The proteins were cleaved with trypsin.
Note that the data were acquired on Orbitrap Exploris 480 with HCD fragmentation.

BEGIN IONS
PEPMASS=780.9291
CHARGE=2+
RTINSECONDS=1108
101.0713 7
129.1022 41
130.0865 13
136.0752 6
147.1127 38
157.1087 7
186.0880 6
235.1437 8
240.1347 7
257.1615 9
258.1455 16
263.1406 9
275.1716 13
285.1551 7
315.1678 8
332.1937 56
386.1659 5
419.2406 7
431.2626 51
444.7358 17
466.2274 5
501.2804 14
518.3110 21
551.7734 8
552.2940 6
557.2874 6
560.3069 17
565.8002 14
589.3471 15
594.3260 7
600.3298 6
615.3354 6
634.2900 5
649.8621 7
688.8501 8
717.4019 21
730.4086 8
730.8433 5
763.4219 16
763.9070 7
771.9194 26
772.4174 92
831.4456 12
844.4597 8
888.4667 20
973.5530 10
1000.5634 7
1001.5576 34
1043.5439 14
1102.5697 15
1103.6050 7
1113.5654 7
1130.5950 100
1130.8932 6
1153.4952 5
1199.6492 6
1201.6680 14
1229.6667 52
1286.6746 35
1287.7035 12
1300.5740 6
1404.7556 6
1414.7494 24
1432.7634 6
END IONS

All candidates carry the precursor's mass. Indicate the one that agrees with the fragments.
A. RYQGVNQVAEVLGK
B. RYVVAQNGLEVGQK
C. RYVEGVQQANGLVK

(B)

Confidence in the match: 99%
Interpreted peaks: 101.0713 = imm(Q), 129.1022 = y1-H2O+, 130.0865 = y1-NH3+, 136.0752 = imm(Y), 147.1127 = y1+, 186.0880 = internal GQ, 235.1437 = internal YV-CO, 257.1615 = y2-H2O+, 258.1455 = y2-NH3+, 263.1406 = internal YV, 275.1716 = y2+, 285.1551 = internal NGL, 315.1678 = y3-NH3+, 332.1937 = y3+, 419.2406 = b3+, 431.2626 = y4+, 444.7358 = b8++, 501.2804 = b9++, 518.3110 = b4+, 557.2874 = b10-NH3++, 560.3069 = y5+, 565.8002 = b10++, 589.3471 = b5+, 615.3354 = b11++, 717.4019 = b6+, 730.4086 = y7+, 771.9194 = prec-H2O++, 772.4174 = prec-NH3++, 831.4456 = b7+, 844.4597 = y8+, 888.4667 = b8+, 973.5530 = a9+, 1001.5576 = b9+, 1043.5439 = y10+, 1113.5654 = b10-NH3+, 1130.5950 = b10+, 1201.6680 = a11+, 1229.6667 = b11+, 1286.6746 = b12+, 1404.7556 = y13+, 1414.7494 = b13+